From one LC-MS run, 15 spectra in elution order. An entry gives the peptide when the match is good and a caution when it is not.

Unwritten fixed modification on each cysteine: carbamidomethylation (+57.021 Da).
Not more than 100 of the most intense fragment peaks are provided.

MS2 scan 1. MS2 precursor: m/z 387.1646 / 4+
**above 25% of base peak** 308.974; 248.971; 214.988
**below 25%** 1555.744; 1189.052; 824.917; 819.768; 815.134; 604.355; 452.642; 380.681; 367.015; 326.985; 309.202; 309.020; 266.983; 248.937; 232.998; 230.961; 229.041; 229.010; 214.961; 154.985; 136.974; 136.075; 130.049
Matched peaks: no ion series assigned
Putative IDs: no peptide assigned
Precursor neutral mass: 1544.629 Da

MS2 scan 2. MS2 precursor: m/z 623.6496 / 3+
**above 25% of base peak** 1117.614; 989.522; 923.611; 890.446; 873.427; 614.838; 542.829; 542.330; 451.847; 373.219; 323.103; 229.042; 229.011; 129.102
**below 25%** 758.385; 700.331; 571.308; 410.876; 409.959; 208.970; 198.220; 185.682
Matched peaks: no ion series assigned
Putative IDs: no peptide assigned
Precursor neutral mass: 1867.927 Da

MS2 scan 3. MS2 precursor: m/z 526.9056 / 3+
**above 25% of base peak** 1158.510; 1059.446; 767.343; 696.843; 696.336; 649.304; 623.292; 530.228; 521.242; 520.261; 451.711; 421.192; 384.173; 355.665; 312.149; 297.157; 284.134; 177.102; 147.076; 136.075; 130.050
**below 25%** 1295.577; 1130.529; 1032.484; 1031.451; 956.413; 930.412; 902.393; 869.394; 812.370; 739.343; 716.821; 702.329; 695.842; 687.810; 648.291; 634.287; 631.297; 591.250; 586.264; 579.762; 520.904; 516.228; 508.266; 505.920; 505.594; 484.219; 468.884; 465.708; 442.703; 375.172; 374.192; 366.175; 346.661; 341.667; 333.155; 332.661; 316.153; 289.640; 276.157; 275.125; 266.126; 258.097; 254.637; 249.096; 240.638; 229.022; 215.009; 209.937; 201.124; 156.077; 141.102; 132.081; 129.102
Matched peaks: no ion series assigned
Putative IDs: unknown
Precursor neutral mass: 1577.695 Da

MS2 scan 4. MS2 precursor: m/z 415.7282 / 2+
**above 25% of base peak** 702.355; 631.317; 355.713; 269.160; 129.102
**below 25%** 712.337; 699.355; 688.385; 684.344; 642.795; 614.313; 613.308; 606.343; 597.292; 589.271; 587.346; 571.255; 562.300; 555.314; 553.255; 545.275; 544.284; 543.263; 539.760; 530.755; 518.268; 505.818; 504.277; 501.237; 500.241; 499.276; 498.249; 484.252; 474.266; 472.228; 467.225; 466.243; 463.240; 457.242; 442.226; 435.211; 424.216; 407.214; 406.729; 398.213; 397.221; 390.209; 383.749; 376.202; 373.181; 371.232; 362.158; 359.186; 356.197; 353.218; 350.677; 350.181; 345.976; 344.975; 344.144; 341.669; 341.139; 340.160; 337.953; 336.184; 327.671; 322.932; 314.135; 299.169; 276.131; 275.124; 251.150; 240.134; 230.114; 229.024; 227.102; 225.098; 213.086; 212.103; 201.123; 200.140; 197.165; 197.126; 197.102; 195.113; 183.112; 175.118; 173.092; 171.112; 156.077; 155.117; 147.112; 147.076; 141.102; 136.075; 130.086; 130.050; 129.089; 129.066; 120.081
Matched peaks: 120.081: immonium F; 183.112: b2-NH3; 200.140: b2; 251.150: y2-H2O; 269.160: y2; 341.669: b6-NH3^2+; 350.181: b6^2+; 356.197: y3; 406.729: prec-H2O^2+; 407.214: prec-NH3^2+; 466.243: y4-H2O; 467.225: y4-NH3; 484.252: y4; 544.284: b5-H2O; 545.275: b5-NH3; 562.300: b5; 613.308: y5-H2O; 631.317: y5; 684.344: y6-H2O; 699.355: b6; 702.355: y6
Putative IDs:
- KAFQSHL	very high, 98%
Modified residues: none
Precursor neutral mass: 829.442 Da
Stretches of unproven order: none

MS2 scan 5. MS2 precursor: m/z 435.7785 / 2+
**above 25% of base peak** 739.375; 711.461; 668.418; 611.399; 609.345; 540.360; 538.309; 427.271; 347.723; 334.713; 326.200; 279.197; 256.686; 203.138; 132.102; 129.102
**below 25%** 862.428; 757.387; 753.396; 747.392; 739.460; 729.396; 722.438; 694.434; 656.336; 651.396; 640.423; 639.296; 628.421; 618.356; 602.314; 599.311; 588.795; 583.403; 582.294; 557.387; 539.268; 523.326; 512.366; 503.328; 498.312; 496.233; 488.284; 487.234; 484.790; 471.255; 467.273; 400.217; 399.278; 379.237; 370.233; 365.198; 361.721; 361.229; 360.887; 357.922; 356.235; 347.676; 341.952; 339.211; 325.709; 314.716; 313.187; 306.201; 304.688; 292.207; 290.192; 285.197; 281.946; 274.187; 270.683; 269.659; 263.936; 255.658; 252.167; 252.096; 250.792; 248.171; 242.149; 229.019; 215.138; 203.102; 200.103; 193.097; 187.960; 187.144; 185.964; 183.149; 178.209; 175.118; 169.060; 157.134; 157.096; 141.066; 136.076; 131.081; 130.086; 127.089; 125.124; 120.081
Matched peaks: 132.102: y1; 203.138: y2; 270.683: b5^2+; 313.187: y3-H2O; 325.709: b6-H2O^2+; 326.200: b6-NH3^2+; 334.713: b6^2+; 339.211: b3-NH3; 356.235: b3; 361.229: b7-H2O^2+; 361.721: b7-NH3^2+; 370.233: b7^2+; 399.278: a4; 427.271: b4; 512.366: a5; 540.360: b5; 640.423: a6; 651.396: b6-NH3; 668.418: b6; 711.461: a7; 739.460: b7
Putative IDs:
- KRAALQAL	moderate, 80%
- another sequence or form	very low, 20%
Precursor neutral mass: 869.542 Da

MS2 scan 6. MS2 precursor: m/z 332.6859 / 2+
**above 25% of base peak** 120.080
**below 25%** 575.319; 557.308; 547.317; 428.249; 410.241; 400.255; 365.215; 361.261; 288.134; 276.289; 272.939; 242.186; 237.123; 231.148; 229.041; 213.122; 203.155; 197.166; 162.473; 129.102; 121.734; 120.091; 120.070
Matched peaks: no ion series assigned
Putative IDs: unassigned
Precursor neutral mass: 663.357 Da

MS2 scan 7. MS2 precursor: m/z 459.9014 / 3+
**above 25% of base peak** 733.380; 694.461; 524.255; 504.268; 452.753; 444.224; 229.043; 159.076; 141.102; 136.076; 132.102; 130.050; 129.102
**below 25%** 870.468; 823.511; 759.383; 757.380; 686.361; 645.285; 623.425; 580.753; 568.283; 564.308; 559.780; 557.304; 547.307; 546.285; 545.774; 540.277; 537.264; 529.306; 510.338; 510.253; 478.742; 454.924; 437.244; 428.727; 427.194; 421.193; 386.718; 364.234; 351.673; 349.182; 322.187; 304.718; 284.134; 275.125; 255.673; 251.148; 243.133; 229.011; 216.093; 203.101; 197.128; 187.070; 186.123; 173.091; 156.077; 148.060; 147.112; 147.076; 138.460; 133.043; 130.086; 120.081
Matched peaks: no ion series assigned
Putative IDs: not identified
Precursor neutral mass: 1376.682 Da
A peptide near this m/z would explain some peaks: KGSGNLEAIHIIK, 3+, precursor 460.60. Ions: 147.112: y1; 186.123: b2; 510.338: y4; 557.304: b6; 623.425: y5; 694.461: y6; 757.380: b8; 870.468: b9

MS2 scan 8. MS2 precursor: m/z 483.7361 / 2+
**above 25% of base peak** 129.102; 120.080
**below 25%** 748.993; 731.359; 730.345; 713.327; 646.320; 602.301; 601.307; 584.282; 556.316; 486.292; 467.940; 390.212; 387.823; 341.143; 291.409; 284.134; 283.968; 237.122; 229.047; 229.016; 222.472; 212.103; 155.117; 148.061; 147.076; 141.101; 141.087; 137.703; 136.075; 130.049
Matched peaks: 120.080: immonium F; 212.103: int(PN); 237.122: y2; 341.143: int(PNE); 390.212: b3; 584.282: b5-NH3; 601.307: b5; 713.327: b6-NH3; 730.345: b6
Putative IDs:
- KNFPNEFA	moderate, 70%
- another sequence or form	very low, 30%
Precursor neutral mass: 965.458 Da

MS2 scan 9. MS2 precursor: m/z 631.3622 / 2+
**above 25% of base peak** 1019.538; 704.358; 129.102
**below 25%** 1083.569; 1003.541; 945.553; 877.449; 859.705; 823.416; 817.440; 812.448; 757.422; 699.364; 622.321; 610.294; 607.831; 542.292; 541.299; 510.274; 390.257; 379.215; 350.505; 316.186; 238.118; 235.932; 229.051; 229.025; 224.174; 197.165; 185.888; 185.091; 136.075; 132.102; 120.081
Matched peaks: no ion series assigned
Putative IDs: none found
Precursor neutral mass: 1260.710 Da

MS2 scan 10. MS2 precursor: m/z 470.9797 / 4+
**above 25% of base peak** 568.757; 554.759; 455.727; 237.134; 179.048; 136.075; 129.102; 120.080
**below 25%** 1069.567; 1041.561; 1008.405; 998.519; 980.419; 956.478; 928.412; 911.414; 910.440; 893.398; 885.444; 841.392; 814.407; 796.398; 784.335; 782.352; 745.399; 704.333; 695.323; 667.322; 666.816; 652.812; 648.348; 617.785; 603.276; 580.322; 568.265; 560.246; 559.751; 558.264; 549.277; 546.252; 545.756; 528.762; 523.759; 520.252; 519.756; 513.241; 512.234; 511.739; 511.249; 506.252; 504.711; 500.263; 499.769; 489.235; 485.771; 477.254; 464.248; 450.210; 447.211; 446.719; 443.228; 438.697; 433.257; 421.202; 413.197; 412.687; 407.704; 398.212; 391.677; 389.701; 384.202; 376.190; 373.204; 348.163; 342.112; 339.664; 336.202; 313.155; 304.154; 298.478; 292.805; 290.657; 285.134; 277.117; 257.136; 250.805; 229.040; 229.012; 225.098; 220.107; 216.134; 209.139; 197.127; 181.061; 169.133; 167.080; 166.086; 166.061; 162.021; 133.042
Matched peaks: no ion series assigned
Putative IDs: no peptide assigned
Precursor neutral mass: 1879.890 Da

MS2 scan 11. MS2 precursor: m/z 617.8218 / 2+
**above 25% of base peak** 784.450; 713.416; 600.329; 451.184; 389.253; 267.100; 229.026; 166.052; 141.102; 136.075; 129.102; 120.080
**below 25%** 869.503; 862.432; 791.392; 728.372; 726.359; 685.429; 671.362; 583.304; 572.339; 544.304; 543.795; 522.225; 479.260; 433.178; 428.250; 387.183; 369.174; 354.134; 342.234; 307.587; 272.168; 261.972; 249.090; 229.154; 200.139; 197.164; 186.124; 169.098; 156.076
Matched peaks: no ion series assigned
Putative IDs: unidentified
Precursor neutral mass: 1233.629 Da

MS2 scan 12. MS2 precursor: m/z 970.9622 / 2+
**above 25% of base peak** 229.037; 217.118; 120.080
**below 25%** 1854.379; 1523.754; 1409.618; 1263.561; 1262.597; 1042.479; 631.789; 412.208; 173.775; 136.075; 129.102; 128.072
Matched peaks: 120.080: immonium F; 136.075: immonium Y; 217.118: y2; 631.789: b13^2+; 1042.479: b11; 1409.618: b14
Putative IDs:
- KAAEAGGAEEQYGFLTTPT	low, 60%
- another sequence or form	low, 40%
Precursor neutral mass: 1939.910 Da

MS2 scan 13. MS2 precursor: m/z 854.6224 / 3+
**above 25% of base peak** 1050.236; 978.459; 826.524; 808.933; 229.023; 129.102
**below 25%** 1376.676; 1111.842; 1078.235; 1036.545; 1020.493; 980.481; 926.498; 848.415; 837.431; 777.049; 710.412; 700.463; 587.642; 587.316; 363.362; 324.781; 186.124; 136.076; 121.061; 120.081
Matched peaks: no ion series assigned
Putative IDs: unknown
Precursor neutral mass: 2560.845 Da

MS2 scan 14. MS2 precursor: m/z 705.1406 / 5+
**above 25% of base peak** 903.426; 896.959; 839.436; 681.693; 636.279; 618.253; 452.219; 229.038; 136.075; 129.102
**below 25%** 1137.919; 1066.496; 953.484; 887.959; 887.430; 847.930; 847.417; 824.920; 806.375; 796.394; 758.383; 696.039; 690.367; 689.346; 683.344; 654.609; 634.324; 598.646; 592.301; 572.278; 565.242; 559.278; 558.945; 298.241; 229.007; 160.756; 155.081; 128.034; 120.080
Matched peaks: no ion series assigned
Putative IDs: no reliable match
Precursor neutral mass: 3520.667 Da

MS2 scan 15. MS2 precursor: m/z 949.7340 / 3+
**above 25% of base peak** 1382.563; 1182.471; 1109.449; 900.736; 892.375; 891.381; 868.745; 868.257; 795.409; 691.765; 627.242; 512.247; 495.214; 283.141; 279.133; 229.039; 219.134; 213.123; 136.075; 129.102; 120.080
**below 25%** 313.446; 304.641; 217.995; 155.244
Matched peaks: no ion series assigned
Putative IDs: none found
Precursor neutral mass: 2846.180 Da

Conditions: Source organism: Homo sapiens. 1% sarkosyl extraction of frontal cortex, 100,000g pellet, trypsin or Lys-N digestion, stable isotope labelled standards, label-free LC-MS/MS on Orbitrap. The sample: material: frontal cortex; clinical group: Alzheimer's disease. The digestion used Lys-N. The measurements used Orbitrap Eclipse as the mass spectrometer and HCD for fragmentation.